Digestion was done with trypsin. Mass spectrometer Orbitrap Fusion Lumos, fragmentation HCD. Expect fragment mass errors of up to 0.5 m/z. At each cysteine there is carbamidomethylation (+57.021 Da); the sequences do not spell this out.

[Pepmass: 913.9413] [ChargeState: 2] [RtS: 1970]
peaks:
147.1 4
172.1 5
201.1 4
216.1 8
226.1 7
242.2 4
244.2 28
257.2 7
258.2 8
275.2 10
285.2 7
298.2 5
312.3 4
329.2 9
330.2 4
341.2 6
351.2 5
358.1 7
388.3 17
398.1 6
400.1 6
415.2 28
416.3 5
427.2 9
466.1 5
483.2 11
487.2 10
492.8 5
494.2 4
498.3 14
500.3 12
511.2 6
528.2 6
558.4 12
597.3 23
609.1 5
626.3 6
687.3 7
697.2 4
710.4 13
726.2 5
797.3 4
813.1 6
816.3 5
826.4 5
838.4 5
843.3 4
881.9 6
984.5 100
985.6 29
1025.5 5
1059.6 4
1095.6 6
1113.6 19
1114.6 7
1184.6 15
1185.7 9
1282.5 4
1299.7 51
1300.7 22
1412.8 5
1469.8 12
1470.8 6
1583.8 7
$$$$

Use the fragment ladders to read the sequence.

The precursor ion (m/z 913.9413, charge 2+) has a neutral mass of 1825.868 Da.

From a start of water plus a proton (19.018), the y ions read from the C-terminal end:
y1 147.1: +128.1 = K/Q
y2 275.2: +128.1 = K/Q
y3 388.3: +113.1 = L/I
y4 487.2: +98.9 = V
y5 558.4: +71.2 = A
y6 687.3: +128.9 = E
y7 816.3: +129.0 = E
y9 984.5: +168.2 = a gap that fits A + P (order open)
y10 1113.6: +129.1 = E
y11 1184.6: +71.0 = A
y12 1299.7: +115.1 = D
y13 1412.8: +113.1 = L/I
y14 1469.8: +57.0 = G
y15 1583.8: +114.0 = N
Step from the last y ion to MH+: 243.1 = a gap that fits D + K/Q, or E + N, or G + W, or R + S (order open)

b fragments, read from the N-terminus, starting with one proton (1.007):
b2 244.2: +243.2 = a gap that fits D + K/Q, or E + N, or G + W, or R + S (order open)
b3 358.1: +113.9 = N
b4 415.2: +57.1 = G
b5 528.2: +113.0 = L/I
b? 843.3: +315.1 = a gap that fits E + W (order open)

Sequence with mass gaps: (243.2 Da)NGLDAE(168.2 Da)EEAVL(K/Q)(K/Q). Read L as L or I.

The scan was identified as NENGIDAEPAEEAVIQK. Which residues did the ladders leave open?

The gap of 243.2 is NE, calculated 243.086.
The gap of 168.2 is PA, calculated 168.090.
Calculated mass 1825.869 Da; observed 1825.868 Da.

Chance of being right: 99%
Annotated peaks: 147.1 [y1], 216.1 [a2], 226.1 [b2-18], 244.2 [b2], 257.2 [y2-18], 258.2 [y2-17], 275.2 [y2], 341.2 [b3-17], 358.1 [b3], 388.3 [y3], 398.1 [b4-17], 415.2 [b4], 416.3 [b4 iso1], 487.2 [y4], 492.8 [y9^2], 500.3 [a5], 511.2 [b5-17], 528.2 [b5], 558.4 [y5], 626.3 [b6-17], 687.3 [y6], 697.2 [b7-17], 816.3 [y7], 826.4 [b8-17], 843.3 [b8], 984.5 [y9], 985.6 [y9 iso1], 1095.6 [y10-18], 1113.6 [y10], 1114.6 [y10 iso1], 1184.6 [y11], 1185.7 [y11 iso1], 1299.7 [y12], 1300.7 [y12 iso1], 1412.8 [y13], 1469.8 [y14], 1470.8 [y14 iso1], 1583.8 [y15]